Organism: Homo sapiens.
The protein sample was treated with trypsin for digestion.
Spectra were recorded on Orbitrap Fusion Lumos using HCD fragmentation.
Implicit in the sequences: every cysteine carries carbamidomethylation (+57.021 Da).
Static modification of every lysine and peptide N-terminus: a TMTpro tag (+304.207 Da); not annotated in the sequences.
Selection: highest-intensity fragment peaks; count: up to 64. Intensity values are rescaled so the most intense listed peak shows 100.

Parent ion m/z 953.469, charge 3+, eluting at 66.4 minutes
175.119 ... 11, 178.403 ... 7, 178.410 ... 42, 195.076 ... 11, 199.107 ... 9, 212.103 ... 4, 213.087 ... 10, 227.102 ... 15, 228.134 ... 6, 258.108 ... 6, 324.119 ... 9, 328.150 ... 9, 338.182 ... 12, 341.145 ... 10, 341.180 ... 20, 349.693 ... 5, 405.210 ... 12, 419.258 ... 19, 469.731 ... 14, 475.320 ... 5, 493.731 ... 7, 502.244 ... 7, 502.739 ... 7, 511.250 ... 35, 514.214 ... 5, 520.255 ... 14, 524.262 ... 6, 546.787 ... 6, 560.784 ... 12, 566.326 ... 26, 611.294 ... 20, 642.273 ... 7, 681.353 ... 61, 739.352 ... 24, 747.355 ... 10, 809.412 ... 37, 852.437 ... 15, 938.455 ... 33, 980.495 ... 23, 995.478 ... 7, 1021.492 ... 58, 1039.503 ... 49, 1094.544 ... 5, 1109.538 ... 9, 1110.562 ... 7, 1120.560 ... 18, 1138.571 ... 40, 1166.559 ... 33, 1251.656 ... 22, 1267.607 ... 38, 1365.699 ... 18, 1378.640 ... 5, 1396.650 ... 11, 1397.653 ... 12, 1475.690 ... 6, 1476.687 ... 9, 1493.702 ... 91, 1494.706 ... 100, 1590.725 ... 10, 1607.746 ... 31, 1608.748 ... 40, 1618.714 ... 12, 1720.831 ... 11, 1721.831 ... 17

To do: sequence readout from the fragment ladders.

Precursor record: m/z 953.469 | charge 3+ | neutral mass 2857.385 Da.

For the y series, read from the C-terminus and start from water plus a proton (19.018):
y1 175.119: +156.101 = R
y2 338.182: +163.063 = Y
y3 524.262: +186.080 = W
y4 611.294: +87.032 = S
y5 739.352: +128.058 = Q
y6 852.437: +113.085 = L/I
y7 980.495: +128.058 = Q
y8 1109.538: +129.043 = E
y9 1166.559: +57.021 = G
y10 1267.607: +101.048 = T
y11 1396.650: +129.043 = E
y12 1493.702: +97.052 = P
y13 1607.746: +114.044 = N
y14 1720.831: +113.085 = L/I
Whole peptide (MH+) minus the last y ion: 1137.56 = unidentified residues

Here is the b series, read from the N-terminus and starting from a proton (1.007):
b1 419.258: +418.251 = N with the terminal +304.21
b2 566.326: +147.068 = F
b3 681.353: +115.027 = D
b4 809.412: +128.059 = Q
b5 938.455: +129.043 = E
b6 1039.503: +101.048 = T
b7 1138.571: +99.068 = V
b8 1251.656: +113.085 = L/I
b9 1365.699: +114.043 = N

Result: NFDQETVINPETGEQIQSWYR, 2857.384 Da (calculated). Caveat: nothing in these steps tells L from I.

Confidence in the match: 0.99
Explained peaks:
175.119	y1
199.107	PE-CO internal
212.103	NP internal
227.102	PE internal
228.134	IN internal
258.108	QE internal
328.150	PET internal
338.182	y2
341.145	NPE internal
419.258	b1
514.214	PETGE internal
524.262	y3
566.326	b2
611.294	y4
642.273	PETGEQ internal
681.353	b3
739.352	y5
747.355	y12^2
809.412	b4
852.437	y6
938.455	b5
980.495	y7
1021.492	b6-H2O
1039.503	b6
1109.538	y8
1120.560	b7-H2O
1138.571	b7
1166.559	y9
1251.656	b8
1267.607	y10
1365.699	b9
1378.640	y11-H2O
1396.650	y11
1397.653	y11 M+1
1475.690	y12-H2O
1476.687	y12-NH3
1493.702	y12
1494.706	y12 M+1
1590.725	y13-NH3
1607.746	y13
1608.748	y13 M+1
1720.831	y14
1721.831	y14 M+1